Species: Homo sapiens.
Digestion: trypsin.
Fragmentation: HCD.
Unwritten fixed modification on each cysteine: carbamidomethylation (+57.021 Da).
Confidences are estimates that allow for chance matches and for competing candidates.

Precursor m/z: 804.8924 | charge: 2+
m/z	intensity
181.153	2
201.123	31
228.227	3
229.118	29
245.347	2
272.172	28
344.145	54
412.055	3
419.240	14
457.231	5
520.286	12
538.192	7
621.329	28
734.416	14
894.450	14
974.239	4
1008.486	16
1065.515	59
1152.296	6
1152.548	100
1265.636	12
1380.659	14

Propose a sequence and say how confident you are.
DLDLSGNCLTTFPR
Confidence: confident, 99%
Alternatives: none

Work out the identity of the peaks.
- a2, 201.123
- b2, 229.118
- y2, 272.172
- b3, 344.145
- y3, 419.240
- b4, 457.231
- y4, 520.286
- y5, 621.329
- y6, 734.416
- y7, 894.450
- y8, 1008.486
- y9, 1065.515
- y10, 1152.548
- y11, 1265.636
- y12, 1380.659

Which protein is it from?
Transforming growth factor beta activator LRRC33 (NRROS, Q86YC3), residues 540 to 553.

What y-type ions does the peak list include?
y2, y3, y4, y5, y6, y7, y8, y9, y10, y11 and y12.